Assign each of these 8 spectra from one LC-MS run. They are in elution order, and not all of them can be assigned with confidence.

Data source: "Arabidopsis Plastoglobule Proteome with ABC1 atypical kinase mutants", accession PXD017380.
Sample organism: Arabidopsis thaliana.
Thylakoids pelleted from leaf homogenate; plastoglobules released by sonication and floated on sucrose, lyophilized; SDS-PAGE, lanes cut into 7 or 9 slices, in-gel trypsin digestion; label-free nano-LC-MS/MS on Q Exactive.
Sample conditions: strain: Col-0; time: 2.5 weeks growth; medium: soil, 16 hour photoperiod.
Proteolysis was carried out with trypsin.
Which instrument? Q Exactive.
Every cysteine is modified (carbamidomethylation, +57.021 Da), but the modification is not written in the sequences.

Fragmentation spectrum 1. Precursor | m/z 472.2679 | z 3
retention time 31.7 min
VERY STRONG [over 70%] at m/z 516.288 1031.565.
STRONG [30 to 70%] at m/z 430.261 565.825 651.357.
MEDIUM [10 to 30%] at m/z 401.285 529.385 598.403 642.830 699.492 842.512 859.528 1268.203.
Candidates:
1) IGNVGDCGLKLLR 99%
Mods: only the fixed ones
Mass error: +4.0 ppm
Intensity explained: 83%
Backbone bonds with an ion: 7 of 12
Peak labels:
- 516.288: y9++
- 1031.565: y9
- 651.357: y12++
- 565.825: y10++
- 430.261: y7++
- 859.528: y7
- 699.492: y6
- 401.285: y3
- 529.385: y4

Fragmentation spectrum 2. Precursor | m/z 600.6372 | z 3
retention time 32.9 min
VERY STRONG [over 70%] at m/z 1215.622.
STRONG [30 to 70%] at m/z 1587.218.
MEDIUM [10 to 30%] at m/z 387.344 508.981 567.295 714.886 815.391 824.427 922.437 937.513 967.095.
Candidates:
1) VADEAVFMIKEEQYK 90%
Mods: none
Mass error: +4.8 ppm
Intensity explained: 57%
Backbone bonds with an ion: 4 of 14
Peak labels:
- 1215.622: y9
- 937.513: y7
- 815.391: y13++
- 824.427: y6

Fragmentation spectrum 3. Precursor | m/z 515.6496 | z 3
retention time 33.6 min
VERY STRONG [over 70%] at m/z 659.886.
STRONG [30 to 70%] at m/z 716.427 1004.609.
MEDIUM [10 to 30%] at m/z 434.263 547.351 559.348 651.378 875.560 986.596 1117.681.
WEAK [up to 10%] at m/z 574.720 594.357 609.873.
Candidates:
1) LLNSIESKIILSSK 99%
Mods: none
Mass error: +5.5 ppm
Intensity explained: 96%
Backbone bonds with an ion: 7 of 13
Peak labels:
- 659.886: y12++
- 1004.609: y9
- 716.427: y13++
- 651.378: y12-NH3++
- 559.348: y10++
- 875.560: y8
- 1117.681: y10
- 986.596: y9-H2O
- 434.263: y4
- 547.351: y5
- 594.357: y11-NH3++

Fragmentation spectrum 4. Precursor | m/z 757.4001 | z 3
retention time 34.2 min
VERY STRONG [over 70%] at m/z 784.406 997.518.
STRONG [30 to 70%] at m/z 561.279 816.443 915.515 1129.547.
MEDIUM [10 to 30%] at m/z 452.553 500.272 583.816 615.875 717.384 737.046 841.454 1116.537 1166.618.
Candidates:
1) YLGQQLGSGSLHNVVGVPMSAR 90%
Mods: none
Mass error: +6.5 ppm
Intensity explained: 72%
Backbone bonds with an ion: 7 of 21
Peak labels:
- 784.406: y16++
- 997.518: y20++
- 816.443: y8
- 561.279: y5
- 915.515: y9
- 1166.618: y11
- 717.384: y7
- 583.816: y11++

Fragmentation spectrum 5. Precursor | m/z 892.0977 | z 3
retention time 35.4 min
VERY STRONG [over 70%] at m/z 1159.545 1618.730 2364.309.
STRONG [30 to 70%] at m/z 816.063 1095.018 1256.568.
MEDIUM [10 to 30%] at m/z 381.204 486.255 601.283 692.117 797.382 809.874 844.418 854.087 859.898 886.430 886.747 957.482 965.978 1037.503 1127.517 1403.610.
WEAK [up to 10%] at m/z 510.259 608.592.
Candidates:
1) DLKEDGSVLVTNFESDKSAEEYAK 90%
Mods: none
Mass error: +2.1 ppm
Intensity explained: 73%
Backbone bonds with an ion: 12 of 23
Peak labels:
- 1159.545: y21++
- 1618.730: y14
- 816.063: y22+++
- 1095.018: y20++
- 1256.568: y11
- 809.874: y14++
- 1127.517: y10
- 1403.610: y12
- 1037.503: y19++
- 957.482: b9
- 886.430: parent-NH3+++
- 601.283: b5
- 844.418: b8
- 797.382: y7
- 486.255: b4
- 510.259: y4

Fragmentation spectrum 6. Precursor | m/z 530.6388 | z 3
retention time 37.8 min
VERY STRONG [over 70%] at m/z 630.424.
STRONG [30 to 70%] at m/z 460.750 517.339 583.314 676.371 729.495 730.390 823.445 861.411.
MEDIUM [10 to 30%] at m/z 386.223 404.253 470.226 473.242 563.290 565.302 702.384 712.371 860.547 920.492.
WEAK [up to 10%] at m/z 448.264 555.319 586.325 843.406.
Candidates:
1) (-17.03)-QKTELFMVLIEKK 99%
Mods: cyclisation to pyroglutamate on the N-terminus
Mass error: +3.0 ppm
Intensity explained: 63%
Backbone bonds with an ion: 7 of 12
Peak labels:
- 630.424: y5
- 730.390: b6
- 517.339: y4
- 729.495: y6
- 583.314: b5
- 404.253: y3
- 860.547: y7
- 702.384: a6
- 470.226: b4
- 565.302: b5-H2O
- 712.371: b6-H2O
- 843.406: b7-H2O
- 555.319: a5

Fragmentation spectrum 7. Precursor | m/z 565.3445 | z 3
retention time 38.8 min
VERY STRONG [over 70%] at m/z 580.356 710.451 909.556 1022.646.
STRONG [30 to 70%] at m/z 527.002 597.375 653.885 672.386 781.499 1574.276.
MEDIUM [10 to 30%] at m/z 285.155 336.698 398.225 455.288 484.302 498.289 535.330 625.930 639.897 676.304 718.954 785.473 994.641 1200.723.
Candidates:
1) DVRLIIAQIHFLQK 99%
Mods: none
Mass error: +4.6 ppm
Intensity explained: 75%
Backbone bonds with an ion: 8 of 13
Peak labels:
- 909.556: b8
- 710.451: b6
- 580.356: b10++
- 1022.646: b9
- 781.499: b7
- 597.375: b5
- 672.386: y5
- 653.885: b11++
- 527.002: y13+++
- 336.698: y5++
- 785.473: y6
- 535.330: y4
- 455.288: b8++

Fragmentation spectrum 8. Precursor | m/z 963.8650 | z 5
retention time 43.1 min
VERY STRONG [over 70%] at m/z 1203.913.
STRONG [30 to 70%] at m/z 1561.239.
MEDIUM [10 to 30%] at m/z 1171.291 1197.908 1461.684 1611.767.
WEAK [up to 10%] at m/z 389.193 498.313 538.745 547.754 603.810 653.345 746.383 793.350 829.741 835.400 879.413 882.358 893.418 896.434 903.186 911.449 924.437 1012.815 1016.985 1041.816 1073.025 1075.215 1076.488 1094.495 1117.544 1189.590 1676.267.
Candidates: no confident match